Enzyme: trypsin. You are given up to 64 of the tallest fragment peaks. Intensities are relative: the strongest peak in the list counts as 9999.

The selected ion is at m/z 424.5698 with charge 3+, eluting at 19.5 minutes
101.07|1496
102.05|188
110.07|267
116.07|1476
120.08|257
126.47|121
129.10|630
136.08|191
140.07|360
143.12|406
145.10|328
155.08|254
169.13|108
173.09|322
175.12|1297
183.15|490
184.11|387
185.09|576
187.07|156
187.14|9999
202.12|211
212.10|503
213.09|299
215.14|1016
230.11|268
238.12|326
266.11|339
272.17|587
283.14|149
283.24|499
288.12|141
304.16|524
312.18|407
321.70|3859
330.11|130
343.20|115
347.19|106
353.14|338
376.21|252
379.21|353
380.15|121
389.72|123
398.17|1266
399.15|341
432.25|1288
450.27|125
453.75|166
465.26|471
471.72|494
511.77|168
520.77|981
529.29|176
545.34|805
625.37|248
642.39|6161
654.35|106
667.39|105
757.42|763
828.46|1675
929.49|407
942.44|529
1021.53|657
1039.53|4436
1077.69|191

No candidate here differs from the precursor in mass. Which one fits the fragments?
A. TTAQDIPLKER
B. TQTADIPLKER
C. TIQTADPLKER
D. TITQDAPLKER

C

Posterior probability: 99%
Ion assignments:
mz,ion
102.05,Imm-E
145.10,internal-TA-CO
155.08,internal-TA-H2O
173.09,internal-TA
175.12,y_1
185.09,internal-DP-CO
187.07,internal-AD
187.14,a_2
202.12,internal-QT-CO
212.10,internal-QT-H2O
213.09,internal-DP
215.14,b_2
230.11,internal-QT
288.12,internal-TAD
304.16,y_2
321.70,y_5^2
343.20,b_3
379.21,y_6^2
432.25,y_3
465.26,y_8^2
520.77,y_9-NH3^2
529.29,y_9^2
545.34,y_4
625.37,y_5-NH3
642.39,y_5
757.42,y_6
828.46,y_7
929.49,y_8